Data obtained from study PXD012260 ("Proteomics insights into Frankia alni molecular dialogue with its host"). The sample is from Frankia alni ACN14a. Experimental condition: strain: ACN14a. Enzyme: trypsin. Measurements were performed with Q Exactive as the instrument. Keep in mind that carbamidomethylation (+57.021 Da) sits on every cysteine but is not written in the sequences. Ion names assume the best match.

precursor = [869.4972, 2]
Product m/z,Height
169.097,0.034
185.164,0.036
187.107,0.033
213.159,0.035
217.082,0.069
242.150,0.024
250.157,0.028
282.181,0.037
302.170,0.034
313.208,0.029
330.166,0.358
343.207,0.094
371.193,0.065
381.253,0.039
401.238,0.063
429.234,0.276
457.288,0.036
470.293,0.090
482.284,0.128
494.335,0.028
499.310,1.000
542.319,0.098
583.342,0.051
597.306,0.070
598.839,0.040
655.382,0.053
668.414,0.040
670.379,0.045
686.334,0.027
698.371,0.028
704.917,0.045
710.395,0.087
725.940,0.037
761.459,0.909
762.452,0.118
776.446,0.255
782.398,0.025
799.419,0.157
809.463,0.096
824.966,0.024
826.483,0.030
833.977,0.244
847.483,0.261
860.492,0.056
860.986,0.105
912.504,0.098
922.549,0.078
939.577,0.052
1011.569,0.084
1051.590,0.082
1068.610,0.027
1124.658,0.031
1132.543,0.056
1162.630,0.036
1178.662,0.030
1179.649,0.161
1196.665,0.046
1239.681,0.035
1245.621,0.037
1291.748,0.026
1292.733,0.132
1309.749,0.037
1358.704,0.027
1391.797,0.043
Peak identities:
- y2-H2O, 169.097
- internal IV-CO, 185.164
- y2, 187.107
- internal IV, 213.159
- b2, 217.082
- internal IQ, 242.150
- a3, 302.170
- internal RR, 313.208
- b3, 330.166
- y3, 343.207
- internal IQE, 371.193
- a4, 401.238
- b4, 429.234
- y8++, 470.293
- y4-NH3, 482.284
- y4, 499.310
- b5, 542.319
- y5-NH3, 597.306
- y10++, 598.839
- y11++, 655.382
- b6, 670.379
- y12++, 704.917
- y6-NH3, 710.395
- y13++, 761.459
- b13++, 776.446
- b7-NH3, 782.398
- b7, 799.419
- y7-NH3, 809.463
- b14++, 824.966
- y7, 826.483
- precursor-H2O++, 860.492
- precursor-NH3++, 860.986
- b8, 912.504
- y8-NH3, 922.549
- y8, 939.577
- b9, 1011.569
- y9-NH3, 1051.590
- y9, 1068.610
- b10, 1124.658
- y10-H2O, 1178.662
- y10-NH3, 1179.649
- y10, 1196.665
- b11, 1239.681
- y11-H2O, 1291.748
- y11-NH3, 1292.733
- y11, 1309.749
- y12-NH3, 1391.797
Leading candidate: TDIVIQEIVIDRRPA
P(correct): 99%
Modified residues: none; Molecular formula: C76H132N22O24; Theoretical neutral mass: 1736.9785 Da; Mass error: +0.8 ppm; Explained intensity: 83%; Protein's organism: Frankia alni; Precursor neutral mass: 1736.980 Da; Order taken from the database: T1-D2